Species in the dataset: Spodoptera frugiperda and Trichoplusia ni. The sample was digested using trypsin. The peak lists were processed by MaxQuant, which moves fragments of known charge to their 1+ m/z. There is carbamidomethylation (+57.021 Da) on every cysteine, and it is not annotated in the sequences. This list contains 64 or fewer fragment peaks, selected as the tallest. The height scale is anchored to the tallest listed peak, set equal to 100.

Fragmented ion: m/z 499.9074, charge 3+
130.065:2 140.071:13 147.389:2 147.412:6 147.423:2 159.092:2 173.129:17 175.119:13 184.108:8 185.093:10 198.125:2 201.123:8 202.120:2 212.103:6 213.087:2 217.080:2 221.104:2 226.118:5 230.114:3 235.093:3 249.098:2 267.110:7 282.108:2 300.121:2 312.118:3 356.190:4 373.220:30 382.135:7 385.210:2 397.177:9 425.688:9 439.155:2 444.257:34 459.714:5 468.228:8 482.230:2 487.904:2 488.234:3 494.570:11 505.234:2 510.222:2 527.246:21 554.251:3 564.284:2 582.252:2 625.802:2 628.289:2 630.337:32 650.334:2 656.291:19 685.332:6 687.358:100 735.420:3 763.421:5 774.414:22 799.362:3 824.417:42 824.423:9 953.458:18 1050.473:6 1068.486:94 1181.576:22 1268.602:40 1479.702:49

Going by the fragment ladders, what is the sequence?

Precursor at m/z 499.9074 and 3+, hence neutral mass 1496.700 Da.

y ions in order from the C-terminus, measured from water plus a proton (19.018):
y1 175.119: +156.101 = R
y3 373.220: +198.101 = possibly P + T
y4 444.257: +71.037 = A
y5 630.337: +186.080 = W
y6 687.358: +57.021 = G
y7 824.417: +137.059 = H
y8 953.458: +129.041 = E
y9 1068.486: +115.028 = D
y10 1181.576: +113.090 = L/I
y11 1268.602: +87.026 = S
Taking the last y ion from MH+ leaves 229.11 = possibly Q + T

Partial sequence: <229.11>SLDEHGWA<198.101>R. Leu and Ile weigh the same, so both are written L.

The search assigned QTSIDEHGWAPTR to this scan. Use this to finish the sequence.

QT weighs 229.106, for the gap of 229.11.
PT weighs 198.100, for the gap of 198.101.
Peptide mass: 1496.701 Da (calculated).

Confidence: confident, 99%
Assignments:
m/z 687.358: y6
m/z 1068.486: y9
m/z 824.417: y7
m/z 1268.602: y11
m/z 444.257: y4
m/z 630.337: y5
m/z 373.220: y3
m/z 1181.576: y10
m/z 527.246: b5-H2O
m/z 656.291: b6-H2O
m/z 953.458: y8
m/z 173.129: SI-CO internal
m/z 175.119: y1
m/z 397.177: b7-H2O++
m/z 425.688: b8-H2O++
m/z 468.228: y8-H2O++
m/z 201.123: SI internal
m/z 382.135: DEH internal
m/z 267.110: EH internal
m/z 1050.473: y9-H2O
m/z 212.103: b2-H2O
m/z 685.332: y12++
m/z 356.190: y3-NH3
m/z 230.114: b2
m/z 554.251: b10-H2O++
m/z 439.155: DEHG internal
m/z 213.087: b2-NH3
m/z 202.120: a2
m/z 249.098: EH-H2O internal
m/z 625.802: y11-H2O++
m/z 159.092: W immonium
m/z 300.121: b3-NH3